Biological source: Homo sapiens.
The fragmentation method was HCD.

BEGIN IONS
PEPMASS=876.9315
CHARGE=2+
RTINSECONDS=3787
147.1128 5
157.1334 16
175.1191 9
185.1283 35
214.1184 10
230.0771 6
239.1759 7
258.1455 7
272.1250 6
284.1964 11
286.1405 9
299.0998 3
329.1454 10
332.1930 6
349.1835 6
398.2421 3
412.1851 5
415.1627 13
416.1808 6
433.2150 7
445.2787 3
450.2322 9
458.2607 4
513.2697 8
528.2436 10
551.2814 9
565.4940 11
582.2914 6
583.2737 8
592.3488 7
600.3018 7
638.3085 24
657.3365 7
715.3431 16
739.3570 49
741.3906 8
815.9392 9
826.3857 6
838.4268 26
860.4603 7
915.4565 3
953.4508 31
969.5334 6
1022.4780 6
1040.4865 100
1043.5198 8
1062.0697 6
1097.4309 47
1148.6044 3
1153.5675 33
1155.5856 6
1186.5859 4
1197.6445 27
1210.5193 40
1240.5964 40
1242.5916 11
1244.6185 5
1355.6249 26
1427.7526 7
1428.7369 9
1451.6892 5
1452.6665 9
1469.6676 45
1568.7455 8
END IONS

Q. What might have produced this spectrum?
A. ALVNDSLSDVTSTTSSR
Assignment confidence: 99%

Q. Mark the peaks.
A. 175.1191 -> y1; 349.1835 -> y3; 450.2322 -> y4; 551.2814 -> y5; 638.3085 -> y6; 739.3570 -> y7; 838.4268 -> y8; 953.4508 -> y9; 1040.4865 -> y10; 1153.5675 -> y11; 1240.5964 -> y12; 1355.6249 -> y13; 1469.6676 -> y14; 1568.7455 -> y15; 185.1283 -> b2; 284.1964 -> b3; 398.2421 -> b4; 513.2697 -> b5; 600.3018 -> b6; 915.4565 -> b9; 1022.4780 -> y10-H2O; 1451.6892 -> y14-H2O; 1452.6665 -> y14-NH3; 582.2914 -> b6-H2O; 583.2737 -> b6-NH3; 157.1334 -> a2; 214.1184 -> internal VN; 230.0771 -> internal ND; 329.1454 -> internal VND; 416.1808 -> internal VNDS

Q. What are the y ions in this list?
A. y1, y3, y4, y5, y6, y7, y8, y9, y10, y11, y12, y13, y14 and y15.